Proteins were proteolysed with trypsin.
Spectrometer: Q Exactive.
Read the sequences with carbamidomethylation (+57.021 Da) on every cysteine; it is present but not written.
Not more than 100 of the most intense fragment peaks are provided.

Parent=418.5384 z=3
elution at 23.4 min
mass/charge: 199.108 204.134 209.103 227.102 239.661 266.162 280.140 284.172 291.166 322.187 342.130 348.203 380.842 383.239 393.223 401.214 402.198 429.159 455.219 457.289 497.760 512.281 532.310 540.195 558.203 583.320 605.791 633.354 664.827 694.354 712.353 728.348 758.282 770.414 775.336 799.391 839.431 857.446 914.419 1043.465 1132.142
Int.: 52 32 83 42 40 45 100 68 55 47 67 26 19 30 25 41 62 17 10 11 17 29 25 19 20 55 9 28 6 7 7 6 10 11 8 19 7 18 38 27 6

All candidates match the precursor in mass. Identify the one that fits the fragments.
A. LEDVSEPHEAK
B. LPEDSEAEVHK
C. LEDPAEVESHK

Answer: B
A count of matched b and y ions gives 0 for A, 9 for B and 4 for C.

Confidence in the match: 99%
Matched peaks: 266.162 -> y2-H2O, 284.172 -> y2, 342.130 -> internal PED, 380.842 -> y10(3+), 383.239 -> y3, 429.159 -> internal PEDS, 455.219 -> b4, 512.281 -> y4, 558.203 -> internal PEDSE, 583.320 -> y5, 694.354 -> y6-H2O, 712.353 -> y6, 799.391 -> y7, 914.419 -> y8, 1043.465 -> y9